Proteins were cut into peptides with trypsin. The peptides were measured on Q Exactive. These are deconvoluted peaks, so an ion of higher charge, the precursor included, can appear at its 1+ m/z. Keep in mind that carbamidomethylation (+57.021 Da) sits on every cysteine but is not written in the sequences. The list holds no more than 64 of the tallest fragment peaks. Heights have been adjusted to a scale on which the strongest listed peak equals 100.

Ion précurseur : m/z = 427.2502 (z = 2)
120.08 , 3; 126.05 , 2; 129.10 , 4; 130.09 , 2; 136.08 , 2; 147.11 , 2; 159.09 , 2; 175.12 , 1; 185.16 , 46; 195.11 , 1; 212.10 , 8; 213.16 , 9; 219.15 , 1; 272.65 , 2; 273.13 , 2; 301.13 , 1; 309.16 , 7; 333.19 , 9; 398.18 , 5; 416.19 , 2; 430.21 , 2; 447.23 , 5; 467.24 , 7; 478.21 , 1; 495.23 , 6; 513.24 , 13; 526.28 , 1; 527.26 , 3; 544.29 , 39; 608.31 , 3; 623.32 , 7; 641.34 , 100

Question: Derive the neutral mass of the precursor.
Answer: Neutral mass = 2 × (m/z − 1.00728) = 852.486 Da.

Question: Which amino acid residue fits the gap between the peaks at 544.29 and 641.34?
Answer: Peak-to-peak difference 97.05; matches proline (P), residue mass 97.05.

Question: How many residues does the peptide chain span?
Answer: The peptide has 7 residues.

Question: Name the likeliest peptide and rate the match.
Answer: VLPPNWK
Reliability: high

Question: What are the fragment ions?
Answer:
  147.11 y1
  333.19 y2
  447.23 y3
  544.29 y4
  272.65 y4++
  641.34 y5
  213.16 b2
  129.10 y1-H2O
  130.09 y1-NH3
  430.21 y3-NH3
  526.28 y4-H2O
  527.26 y4-NH3
  185.16 a2
  195.11 int PP
  212.10 int PN
  301.13 int NW
  309.16 int PPN
  398.18 int PNW
  495.23 int PPNW
  159.09 imm(W)

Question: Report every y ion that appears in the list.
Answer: y1, y2, y3, y4 and y5.

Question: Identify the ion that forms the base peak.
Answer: The m/z 641.34 peak is y5, meaning the last 5 residues (PPNWK), charge 1+.

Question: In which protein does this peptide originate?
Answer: Small ribosomal subunit protein uS15 (RPS13, P62277), residues 134 to 140; number of other genes with the same peptide: 1.